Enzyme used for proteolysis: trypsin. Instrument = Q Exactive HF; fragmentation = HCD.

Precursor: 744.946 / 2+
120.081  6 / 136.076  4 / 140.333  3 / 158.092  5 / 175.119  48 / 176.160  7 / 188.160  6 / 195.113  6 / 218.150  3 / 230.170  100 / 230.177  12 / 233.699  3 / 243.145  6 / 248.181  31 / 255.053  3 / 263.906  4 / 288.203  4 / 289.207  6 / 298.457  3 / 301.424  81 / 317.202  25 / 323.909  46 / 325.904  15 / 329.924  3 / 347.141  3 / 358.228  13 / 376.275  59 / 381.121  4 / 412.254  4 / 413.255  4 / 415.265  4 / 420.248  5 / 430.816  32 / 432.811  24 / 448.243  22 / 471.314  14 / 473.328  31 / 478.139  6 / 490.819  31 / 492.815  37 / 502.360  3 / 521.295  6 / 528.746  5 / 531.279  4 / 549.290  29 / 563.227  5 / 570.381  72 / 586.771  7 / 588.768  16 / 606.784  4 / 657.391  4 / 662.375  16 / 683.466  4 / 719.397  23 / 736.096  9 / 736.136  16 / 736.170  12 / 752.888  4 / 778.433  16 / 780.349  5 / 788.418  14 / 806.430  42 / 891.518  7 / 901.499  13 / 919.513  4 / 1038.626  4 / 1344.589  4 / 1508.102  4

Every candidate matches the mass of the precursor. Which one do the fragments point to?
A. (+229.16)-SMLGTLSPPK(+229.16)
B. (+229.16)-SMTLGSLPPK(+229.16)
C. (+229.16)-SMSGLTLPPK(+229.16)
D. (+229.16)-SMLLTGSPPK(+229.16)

(+229.16)-SMTLGSLPPK(+229.16), option B. Matches among the b and y ions: 7 for A, 11 for B, 8 for C and 6 for D.

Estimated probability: 99%
Explained peaks: tag ion 230.170, a1 289.207, b1 317.202, y1 376.275, a2 420.248, b2 448.243, y2 473.328, a3 521.295, b3-H2O 531.279, b3 549.290, y3 570.381, b4 662.375, y4 683.466, b5 719.397, a6 778.433, b6-H2O 788.418, b6 806.430, a7 891.518, b7-H2O 901.499, b7 919.513